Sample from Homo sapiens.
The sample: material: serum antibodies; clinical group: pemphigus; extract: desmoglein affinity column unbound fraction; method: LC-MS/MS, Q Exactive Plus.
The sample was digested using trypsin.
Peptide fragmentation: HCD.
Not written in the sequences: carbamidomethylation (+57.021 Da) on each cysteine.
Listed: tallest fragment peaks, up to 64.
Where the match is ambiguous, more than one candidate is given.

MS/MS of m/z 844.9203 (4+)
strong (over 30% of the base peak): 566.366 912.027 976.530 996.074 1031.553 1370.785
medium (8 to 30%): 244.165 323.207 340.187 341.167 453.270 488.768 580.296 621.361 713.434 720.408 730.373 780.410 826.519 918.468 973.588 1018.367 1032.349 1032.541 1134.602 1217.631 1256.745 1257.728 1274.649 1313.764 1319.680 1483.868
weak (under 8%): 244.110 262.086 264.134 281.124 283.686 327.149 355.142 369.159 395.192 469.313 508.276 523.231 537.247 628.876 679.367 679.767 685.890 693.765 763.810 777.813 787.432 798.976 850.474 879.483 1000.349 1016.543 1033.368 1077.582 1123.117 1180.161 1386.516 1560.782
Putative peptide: [Acetyl]-SCDKTHTCPPCPAPELLGGPSVFLFPPKPK
Certainty: probable
Could also be: none in contention
Mods: acetylation on the N-terminus; Calculated mass: 3375.6454 Da; Mass error: +2.0 ppm; Matched intensity: 55%; Neutral mass: 3375.652 Da; Stretches of unproven order: S1-C11, P12-A13, P14-E15, P20-V22, P27-K28, P29-K30
Explained peaks: 244.17 [y2] | 262.09 [a2] | 283.69 [y5++] | 323.21 [internal PPK] | 340.19 [internal PEL] | 355.14 [internal CPP] | 395.19 [internal PAPE] | 453.27 [internal PELL] | 469.31 [y4] | 508.28 [internal PAPEL] | 523.23 [internal PPCPA] | 566.37 [y5] | 621.36 [internal PAPELL] | 628.88 [y11++] | 685.89 [y13++] | 693.77 [b11++] | 713.43 [y6] | 777.81 [b13++] | 798.98 [y15++] | 826.52 [y7] | 912.03 [y17++] | 973.59 [y8] | 996.07 [y19++] | 1256.75 [y11] | 1313.76 [y12] | 1370.79 [y13] | 1386.52 [b11] | 1483.87 [y14]